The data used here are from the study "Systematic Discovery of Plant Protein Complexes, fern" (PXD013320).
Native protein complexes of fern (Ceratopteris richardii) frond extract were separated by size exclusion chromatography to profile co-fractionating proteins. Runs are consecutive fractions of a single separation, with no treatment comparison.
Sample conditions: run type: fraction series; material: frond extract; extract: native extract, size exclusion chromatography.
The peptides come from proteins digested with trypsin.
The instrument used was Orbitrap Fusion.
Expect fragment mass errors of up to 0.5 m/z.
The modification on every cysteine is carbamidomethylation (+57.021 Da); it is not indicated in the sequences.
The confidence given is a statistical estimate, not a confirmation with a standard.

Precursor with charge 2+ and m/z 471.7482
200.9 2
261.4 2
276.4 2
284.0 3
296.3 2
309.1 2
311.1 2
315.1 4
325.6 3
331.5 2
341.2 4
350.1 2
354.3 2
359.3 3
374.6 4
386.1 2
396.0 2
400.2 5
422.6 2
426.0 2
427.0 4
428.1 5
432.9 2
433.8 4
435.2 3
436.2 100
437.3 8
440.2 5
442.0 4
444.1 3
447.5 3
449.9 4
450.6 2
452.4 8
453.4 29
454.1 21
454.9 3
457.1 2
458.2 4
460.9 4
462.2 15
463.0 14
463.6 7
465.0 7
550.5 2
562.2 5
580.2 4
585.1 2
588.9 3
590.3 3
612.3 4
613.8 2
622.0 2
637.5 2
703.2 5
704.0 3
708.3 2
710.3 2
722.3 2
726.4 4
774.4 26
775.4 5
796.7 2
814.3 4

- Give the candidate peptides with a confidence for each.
  APANEELAK [99%]

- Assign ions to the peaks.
  774.4 is y7; 436.2 is y8 2+; 612.3 is b6; 463.0 is prec-H2O 2+; 775.4 is y7 M+1